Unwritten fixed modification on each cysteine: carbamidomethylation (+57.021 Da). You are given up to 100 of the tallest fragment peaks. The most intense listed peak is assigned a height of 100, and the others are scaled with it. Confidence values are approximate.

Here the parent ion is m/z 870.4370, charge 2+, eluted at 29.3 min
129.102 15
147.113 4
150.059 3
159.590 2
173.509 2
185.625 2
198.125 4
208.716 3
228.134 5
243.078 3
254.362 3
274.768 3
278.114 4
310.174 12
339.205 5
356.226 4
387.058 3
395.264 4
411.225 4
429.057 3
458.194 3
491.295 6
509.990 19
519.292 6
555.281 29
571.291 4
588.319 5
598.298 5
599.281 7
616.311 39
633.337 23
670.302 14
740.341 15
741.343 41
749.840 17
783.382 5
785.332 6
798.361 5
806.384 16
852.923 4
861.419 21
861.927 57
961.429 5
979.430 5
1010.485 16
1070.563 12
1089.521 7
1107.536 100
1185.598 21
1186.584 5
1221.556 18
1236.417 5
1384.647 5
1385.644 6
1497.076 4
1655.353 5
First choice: KLNYNPPKDDGSTYK
Match confidence: firm
Formula: C77H118N20O26
Calculated mass: 1738.8526 Da
Species: Homo sapiens
Neutral mass: 1738.859 Da
Interpreted peaks: 1107.536 is y10, 861.927 is p-17(2+), 741.343 is y13-17(2+), 616.311 is b5-17, 555.281 is y5, 633.337 is b5, 861.419 is p-18(2+), 1185.598 is b10, 1221.556 is y11, 749.840 is y13(2+), 1010.485 is y9, 806.384 is y14(2+), 129.102 is y1-18, 670.302 is y6, 310.174 is y2, 1070.563 is b9, 1089.521 is y10-18, 519.292 is b4, 1385.644 is y12+i, 785.332 is y7, 491.295 is a4, 1384.647 is y12, 339.205 is b3-17, 228.134 is internal-LN, 147.113 is y1, 356.226 is b3, 278.114 is internal-NY, 411.225 is y3

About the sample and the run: Species sampled: Homo sapiens. Fragment ions were generated by HCD.